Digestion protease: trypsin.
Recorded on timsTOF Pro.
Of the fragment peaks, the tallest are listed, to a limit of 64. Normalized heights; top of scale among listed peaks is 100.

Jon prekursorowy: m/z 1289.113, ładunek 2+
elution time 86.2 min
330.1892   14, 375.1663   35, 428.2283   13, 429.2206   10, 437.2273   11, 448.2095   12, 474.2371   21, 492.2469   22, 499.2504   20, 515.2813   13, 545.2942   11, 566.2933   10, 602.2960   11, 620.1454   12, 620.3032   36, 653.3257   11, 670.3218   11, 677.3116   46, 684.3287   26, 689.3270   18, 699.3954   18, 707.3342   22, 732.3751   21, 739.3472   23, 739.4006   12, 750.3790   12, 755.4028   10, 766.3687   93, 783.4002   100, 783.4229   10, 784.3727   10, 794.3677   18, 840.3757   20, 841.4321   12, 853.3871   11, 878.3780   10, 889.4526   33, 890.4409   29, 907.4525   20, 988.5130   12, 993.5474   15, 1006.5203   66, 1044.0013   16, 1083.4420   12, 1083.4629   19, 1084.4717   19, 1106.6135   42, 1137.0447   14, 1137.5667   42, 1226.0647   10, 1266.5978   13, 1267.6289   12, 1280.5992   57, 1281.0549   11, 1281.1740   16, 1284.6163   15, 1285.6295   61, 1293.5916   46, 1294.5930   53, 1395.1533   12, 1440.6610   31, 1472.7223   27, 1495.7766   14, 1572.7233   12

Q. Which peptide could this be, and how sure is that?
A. SAFSVQSSLVMFPINEYGSEEQK (99%)

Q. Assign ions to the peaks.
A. 677.3116 -> y6, 840.3757 -> y7, 1083.4629 -> y9, 1293.5916 -> y11, 1440.6610 -> y12, 492.2469 -> b5, 620.3032 -> b6, 707.3342 -> b7, 794.3677 -> b8, 907.4525 -> b9, 1006.5203 -> b10, 1137.5667 -> b11, 1284.6163 -> b12, 375.1663 -> b4-H2O, 474.2371 -> b5-H2O, 602.2960 -> b6-H2O, 689.3270 -> b7-H2O, 889.4526 -> b9-H2O, 988.5130 -> b10-H2O, 766.3687 -> a8, 1280.5992 -> prec-NH3++, 1084.4717 -> y9 isotope, 1294.5930 -> y11 isotope

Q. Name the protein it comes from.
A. glutaryl-CoA dehydrogenase (ETF) (EDS130_LOCUS18235, A0A814YC56, Adineta ricciae), residues 125 to 147 (other genes whose proteins hold it: 1).

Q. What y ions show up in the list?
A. y6, y7, y9, y11 and y12.

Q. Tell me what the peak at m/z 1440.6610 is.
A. Identity of m/z 1440.6610: y12 - the last 12 residues (FPINEYGSEEQK), charge 1+.

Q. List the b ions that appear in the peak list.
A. b5, b6, b7, b8, b9, b10, b11 and b12.